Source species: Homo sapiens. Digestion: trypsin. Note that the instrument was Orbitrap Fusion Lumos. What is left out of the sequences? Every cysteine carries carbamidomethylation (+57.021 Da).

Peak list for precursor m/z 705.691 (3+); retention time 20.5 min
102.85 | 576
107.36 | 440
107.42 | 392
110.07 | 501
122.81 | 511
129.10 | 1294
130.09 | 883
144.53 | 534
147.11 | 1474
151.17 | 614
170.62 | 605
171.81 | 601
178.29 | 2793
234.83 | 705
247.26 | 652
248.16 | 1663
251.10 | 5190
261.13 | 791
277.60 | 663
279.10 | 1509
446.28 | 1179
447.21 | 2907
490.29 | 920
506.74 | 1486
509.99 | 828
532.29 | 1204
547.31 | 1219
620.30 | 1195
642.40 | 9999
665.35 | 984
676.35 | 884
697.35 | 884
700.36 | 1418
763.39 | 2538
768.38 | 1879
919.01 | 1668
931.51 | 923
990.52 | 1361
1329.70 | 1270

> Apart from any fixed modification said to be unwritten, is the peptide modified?
Yes, the peptide has deamidation on Q4.

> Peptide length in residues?
18 amino acid residues.

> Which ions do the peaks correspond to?
147.11 y1, 248.16 y2, 547.31 y5, 676.35 y6, 763.39 y7, 990.52 y9, 1329.70 y12, 665.35 y12^2, 919.01 y16^2, 279.10 b2, 506.74 b8^2, 620.30 b10^2, 129.10 y1-H2O, 130.09 y1-NH3, 768.38 b6-H2O, 251.10 a2, 110.07 imm. H

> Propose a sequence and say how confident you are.
DYIQ(+0.98)KHPELNISEEGITK, probability 95%